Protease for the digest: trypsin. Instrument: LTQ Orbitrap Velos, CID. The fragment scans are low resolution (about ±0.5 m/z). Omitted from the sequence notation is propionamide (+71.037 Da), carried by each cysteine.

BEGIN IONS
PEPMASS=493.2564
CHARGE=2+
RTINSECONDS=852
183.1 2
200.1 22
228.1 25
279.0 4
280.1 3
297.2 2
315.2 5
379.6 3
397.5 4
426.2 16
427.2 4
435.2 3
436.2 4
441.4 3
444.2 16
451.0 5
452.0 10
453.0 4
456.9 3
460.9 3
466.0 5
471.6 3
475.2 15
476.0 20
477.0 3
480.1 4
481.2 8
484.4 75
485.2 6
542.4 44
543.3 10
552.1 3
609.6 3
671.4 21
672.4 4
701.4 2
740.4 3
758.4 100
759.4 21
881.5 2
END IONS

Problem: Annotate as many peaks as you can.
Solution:
542.4 y5
671.4 y6 +E
758.4 y7 +S
436.2 y8(2+) +L
228.1 b2 +NL
315.2 b3 +S
444.2 b4 +E
740.4 y7-H2O
297.2 b3-H2O
426.2 b4-H2O
200.1 a2
484.4 parent-H2O(2+)
543.3 y5 M+1
672.4 y6 M+1
759.4 y7 M+1

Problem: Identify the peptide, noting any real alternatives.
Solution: NLSEPAAQR
Confidence: secure

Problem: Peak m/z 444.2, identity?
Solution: The peak at m/z 444.2 comes from b4, that is, the first 4 residues (NLSE), charge 1+.

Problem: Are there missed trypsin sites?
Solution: Zero missed sites.